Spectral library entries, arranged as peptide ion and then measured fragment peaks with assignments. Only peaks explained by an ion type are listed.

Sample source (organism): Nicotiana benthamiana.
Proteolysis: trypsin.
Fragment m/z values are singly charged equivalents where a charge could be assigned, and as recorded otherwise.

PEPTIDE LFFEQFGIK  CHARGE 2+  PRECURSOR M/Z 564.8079
• (101.071,4) imm Q
• (102.055,7) imm E
• (120.081,100) imm F
• (129.102,12) y1-H2O
• (130.086,6) y1-NH3
• (147.113,14) y1
• (233.165,62) a2
• (249.124,3) int. FE-CO
• (261.160,22) b2
• (267.148,5) int. FF-CO
• (277.118,4) int. FE
• (295.145,3) int. FF
• (317.218,8) y3
• (405.177,5) int. FEQ
• (464.287,10) y4
• (575.317,4) y5-NH3
• (592.346,10) y5
• (703.379,3) y6-H2O
• (721.387,22) y6
• (868.455,97) y7
• (1015.522,27) y8
Conf.: confident

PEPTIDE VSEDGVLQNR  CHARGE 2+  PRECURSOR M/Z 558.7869
• (102.055,36) imm E
• (159.113,34) a2
• (169.097,32) b2-H2O
• (175.119,100) y1
• (187.108,45) b2
• (417.222,24) y3
• (530.308,84) y4
• (686.398,52) y6
• (801.421,72) y7
• (930.466,57) y8
• (1017.497,62) y9
Conf.: confident

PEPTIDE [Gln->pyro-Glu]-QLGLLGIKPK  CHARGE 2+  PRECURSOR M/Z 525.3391
• (101.071,4) imm Q
• (129.102,56) y1-H2O
• (130.086,8) y1-NH3
• (147.113,18) y1
• (197.129,8) a2
• (225.123,7) b2
• (226.155,9) y2-H2O
• (244.165,43) y2
• (367.234,51) a4
• (372.260,22) y3
• (395.229,43) b4
• (485.344,7) y4
• (508.315,10) b5
• (542.366,100) y5
• (565.334,19) b6
• (655.449,83) y6
• (825.555,15) y8
• (1049.672,67) prec
Conf.: confident

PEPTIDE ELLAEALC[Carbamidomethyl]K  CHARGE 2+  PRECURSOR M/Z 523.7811
• (102.055,14) a1
• (129.102,17) y1-H2O
• (130.086,8) y1-NH3
• (133.043,6) imm C(cam)
• (147.113,16) y1
• (157.133,12) int. LA-CO
• (173.092,4) int. AE-CO
• (185.128,12) int. LA
• (201.087,9) int. AE
• (215.139,78) a2
• (225.123,12) b2-H2O
• (243.134,33) b2
• (272.124,9) int. AEA
• (307.143,41) y2
• (314.170,7) int. LAE
• (338.207,26) b3-H2O
• (356.216,6) b3
• (385.208,10) int. LAEA
• (409.245,9) b4-H2O
• (420.227,15) y3
• (491.264,37) y4
• (602.296,9) y5-H2O
• (620.307,40) y5
• (691.343,100) y6
• (804.428,66) y7
Conf.: confident